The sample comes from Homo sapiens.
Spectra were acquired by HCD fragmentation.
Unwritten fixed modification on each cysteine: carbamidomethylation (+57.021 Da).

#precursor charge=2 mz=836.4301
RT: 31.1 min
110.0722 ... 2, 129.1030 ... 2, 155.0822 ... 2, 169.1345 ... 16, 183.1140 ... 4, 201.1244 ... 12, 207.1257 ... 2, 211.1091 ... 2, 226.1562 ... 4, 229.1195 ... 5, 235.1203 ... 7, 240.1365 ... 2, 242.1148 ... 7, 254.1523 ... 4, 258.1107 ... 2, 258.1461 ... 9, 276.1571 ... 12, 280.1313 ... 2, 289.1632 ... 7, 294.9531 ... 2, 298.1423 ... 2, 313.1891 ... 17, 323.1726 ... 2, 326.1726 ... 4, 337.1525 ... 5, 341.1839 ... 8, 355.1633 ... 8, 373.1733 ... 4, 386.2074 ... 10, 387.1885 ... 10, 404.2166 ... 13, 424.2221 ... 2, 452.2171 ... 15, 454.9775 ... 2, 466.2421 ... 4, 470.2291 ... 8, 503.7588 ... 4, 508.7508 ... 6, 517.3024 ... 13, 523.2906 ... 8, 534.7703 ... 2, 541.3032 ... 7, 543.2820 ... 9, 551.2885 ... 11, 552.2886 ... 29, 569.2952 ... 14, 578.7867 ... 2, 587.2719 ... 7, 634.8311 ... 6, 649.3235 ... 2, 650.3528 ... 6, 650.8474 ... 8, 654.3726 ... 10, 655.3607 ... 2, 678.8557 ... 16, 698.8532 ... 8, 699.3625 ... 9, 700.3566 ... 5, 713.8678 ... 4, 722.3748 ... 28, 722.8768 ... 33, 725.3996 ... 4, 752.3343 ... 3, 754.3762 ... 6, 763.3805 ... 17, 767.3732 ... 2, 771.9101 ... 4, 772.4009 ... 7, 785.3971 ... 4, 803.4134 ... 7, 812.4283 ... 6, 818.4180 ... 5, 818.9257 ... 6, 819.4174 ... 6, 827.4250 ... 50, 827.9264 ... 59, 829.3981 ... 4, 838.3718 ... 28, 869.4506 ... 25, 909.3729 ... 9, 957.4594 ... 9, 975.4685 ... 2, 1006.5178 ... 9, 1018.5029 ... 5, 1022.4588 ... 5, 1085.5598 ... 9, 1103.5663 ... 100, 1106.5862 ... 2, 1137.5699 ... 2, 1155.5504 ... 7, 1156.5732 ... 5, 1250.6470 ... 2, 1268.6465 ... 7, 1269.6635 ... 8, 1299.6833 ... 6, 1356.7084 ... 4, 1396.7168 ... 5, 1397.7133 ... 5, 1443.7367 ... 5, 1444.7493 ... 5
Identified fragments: 276.1571 (y2), 404.2166 (y3), 517.3024 (y4), 654.3726 (y5), 725.3996 (y6), 812.4283 (y7), 869.4506 (y8), 1006.5178 (y9), 503.7588 (y9++), 1103.5663 (y10), 552.2886 (y10++), 1299.6833 (y12), 650.3528 (y12++), 1356.7084 (y13), 678.8557 (y13++), 1443.7367 (y14), 722.3748 (y14++), 771.9101 (y15++), 229.1195 (b2), 373.1733 (b4), 470.2291 (b5), 569.2952 (b6), 803.4134 (b8), 1018.5029 (b11), 1155.5504 (b12), 1268.6465 (b13), 634.8311 (b13++), 1396.7168 (b14), 698.8532 (b14++), 763.3805 (b15++), 129.1030 (y1-H2O), 258.1461 (y2-H2O), 386.2074 (y3-H2O), 387.1885 (y3-NH3), 1085.5598 (y10-H2O), 543.2820 (y10-H2O++), 713.8678 (y14-NH3++), 211.1091 (b2-H2O), 298.1423 (b3-H2O), 355.1633 (b4-H2O), 452.2171 (b5-H2O), 551.2885 (b6-H2O), 785.3971 (b8-H2O), 1137.5699 (b12-H2O), 1250.6470 (b13-H2O), 754.3762 (b15-H2O++), 201.1244 (a2), 541.3032 (a6), 827.4250 (parent-H2O++), 827.9264 (parent-NH3++), 155.0822 (internal-GP), 207.1257 (internal-PH-CO), 235.1203 (internal-PH), 242.1148 (internal-SGP), 254.1523 (internal-GPV), 258.1107 (internal-QE), 341.1839 (internal-VSGP), 587.2719 (internal-PHGSAH), 110.0722 (H immonium), 722.8768 (y14++ isotope), 1397.7133 (b14 isotope), 1444.7493 (y14 isotope)
Match: EVSGPVPHGSAHLQEK 99%
Modified residues: none
Molecular formula: C72H114N22O24
Theoretical neutral mass: 1670.8376 Da
Source protein: PiggyBac transposable element-derived protein 1 (PGBD1, Q96JS3)
Position in protein: 182-197
Species: Homo sapiens
Precursor neutral mass: 1670.846 Da